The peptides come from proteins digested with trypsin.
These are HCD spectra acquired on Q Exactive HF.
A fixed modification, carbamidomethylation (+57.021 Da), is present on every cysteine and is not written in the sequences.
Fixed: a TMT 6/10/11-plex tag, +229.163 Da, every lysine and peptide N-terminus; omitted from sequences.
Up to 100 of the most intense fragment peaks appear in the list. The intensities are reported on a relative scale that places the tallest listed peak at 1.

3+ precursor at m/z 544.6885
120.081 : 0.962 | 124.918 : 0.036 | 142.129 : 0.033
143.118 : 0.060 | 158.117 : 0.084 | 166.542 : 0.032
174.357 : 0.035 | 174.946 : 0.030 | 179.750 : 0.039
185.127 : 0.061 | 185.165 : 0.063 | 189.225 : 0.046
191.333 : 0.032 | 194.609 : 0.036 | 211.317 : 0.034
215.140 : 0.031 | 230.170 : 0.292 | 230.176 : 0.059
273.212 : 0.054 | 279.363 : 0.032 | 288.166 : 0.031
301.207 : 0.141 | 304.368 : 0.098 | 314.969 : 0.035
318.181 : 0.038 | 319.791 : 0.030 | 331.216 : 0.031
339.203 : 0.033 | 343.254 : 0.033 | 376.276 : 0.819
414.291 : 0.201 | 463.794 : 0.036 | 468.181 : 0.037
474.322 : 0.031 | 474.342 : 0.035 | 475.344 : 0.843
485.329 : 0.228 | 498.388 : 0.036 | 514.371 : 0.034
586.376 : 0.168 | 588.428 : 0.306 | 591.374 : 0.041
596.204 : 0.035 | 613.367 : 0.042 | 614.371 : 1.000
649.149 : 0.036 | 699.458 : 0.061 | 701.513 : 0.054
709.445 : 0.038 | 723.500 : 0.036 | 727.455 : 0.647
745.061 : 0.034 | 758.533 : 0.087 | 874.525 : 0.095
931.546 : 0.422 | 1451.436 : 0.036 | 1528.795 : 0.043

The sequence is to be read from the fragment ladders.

Taking the precursor at m/z 544.6885 with its charge of 3+, we get a neutral mass of 1631.044 Da.

y-ion series, C-terminus onward, starting at 19.018 (water plus a proton):
y1 376.276: +357.258 = K(+229.16)
y2 475.344: +99.068 = V
y3 588.428: +113.084 = L/I
y4 701.513: +113.085 = L/I
y5 758.533: +57.020 = G
MH+ exceeds the last y ion by 873.52, corresponding to unidentified residues

Start at 1.007 (a proton) and follow the b series from the N-terminus:
b1 301.207: +300.200 = A with the terminal +229.16
b2 414.291: +113.084 = L/I
b3 485.329: +71.038 = A
b4 614.371: +129.042 = E
b5 727.455: +113.084 = L/I
b6 874.525: +147.070 = F
b7 931.546: +57.021 = G

Peptide matched to the spectrum: ALAELFGLLVK, computed mass 1631.043 Da. The masses do not tell L from I, so that choice is not read from the ladders.

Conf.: 99%
Matched peaks: 120.081 [imm. F]; 185.127 [internal LA]; 230.170 [cleaved tag]; 273.212 [a1]; 301.207 [b1]; 318.181 [internal LFG]; 376.276 [y1]; 414.291 [b2]; 475.344 [y2]; 485.329 [b3]; 586.376 [a4]; 588.428 [y3]; 614.371 [b4]; 699.458 [a5]; 701.513 [y4]; 709.445 [b5-H2O]; 727.455 [b5]; 758.533 [y5]; 874.525 [b6]; 931.546 [b7]